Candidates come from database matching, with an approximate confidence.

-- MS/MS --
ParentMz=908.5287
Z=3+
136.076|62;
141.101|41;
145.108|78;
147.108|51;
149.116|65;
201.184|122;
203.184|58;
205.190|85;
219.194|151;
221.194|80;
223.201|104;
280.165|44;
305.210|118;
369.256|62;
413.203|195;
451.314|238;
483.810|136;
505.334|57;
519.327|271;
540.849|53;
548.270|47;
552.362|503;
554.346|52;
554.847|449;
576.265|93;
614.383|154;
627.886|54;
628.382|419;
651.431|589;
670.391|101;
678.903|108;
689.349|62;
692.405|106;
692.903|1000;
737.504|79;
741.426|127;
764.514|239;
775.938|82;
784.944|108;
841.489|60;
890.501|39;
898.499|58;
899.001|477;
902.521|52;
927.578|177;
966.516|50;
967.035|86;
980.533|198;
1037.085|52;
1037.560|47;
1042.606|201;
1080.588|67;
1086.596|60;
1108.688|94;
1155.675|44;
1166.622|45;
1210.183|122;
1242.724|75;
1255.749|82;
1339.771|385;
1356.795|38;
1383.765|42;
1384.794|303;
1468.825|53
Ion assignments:
451.314 → y1 +K(itraq8)
552.362 → y2 +T
651.431 → y3 +V
764.514 → y4 +I
927.578 → y5 +Y
1042.606 → y6 +D
1155.675 → y7 +L
1242.724 → y8 +S
1339.771 → y9 +P
670.391 → y9 2+
1468.825 → y10 +E
737.504 → b1 +(itraq8)-K(itraq8)
369.256 → b1 2+
483.810 → b3 2+ +TQ
519.327 → b4 2+ +A
1108.688 → b5 +A
554.847 → b5 2+
1255.749 → b6 +F
628.382 → b6 2+
1384.794 → b7 +E
692.903 → b7 2+
741.426 → b8 2+ +P
784.944 → b9 2+ +S
841.489 → b10 2+ +L
899.001 → b11 2+ +D
980.533 → b12 2+ +Y
1037.085 → b13 2+ +I
1086.596 → b14 2+ +V
775.938 → b9-H2O 2+
890.501 → b11-NH3 2+
1356.795 → a7
902.521 → precursor-H2O 3+
413.203 → int PSLD
576.265 → int PSLDY
689.349 → int PSLDYI
136.076 → imm Y
305.210 → intact tag
Proposed peptides:
1. (itraq8)-K(itraq8)TQAAFEPSLDYIVTK(itraq8) (confidence 0.99)
Chemical formula: C104[13C]21H203N28[15N]3O35
Error: -1.1 ppm
Cleavages seen: 14 of 15
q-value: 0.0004
Protein match: Carbamoyl phosphate synthase arginine-specific large chain (PHATRDRAFT_24195, B7GEG8)
Location: 711-726
Precursor neutral mass: 2722.564 Da
Residues the ladder does not order: T2-Q3

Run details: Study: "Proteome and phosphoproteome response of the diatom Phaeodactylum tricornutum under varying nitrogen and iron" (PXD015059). The sample was taken from Phaeodactylum tricornutum. Conditions of this sample: material: cells. The proteins were cleaved with trypsin. Mass spectrometer: LTQ Orbitrap Velos.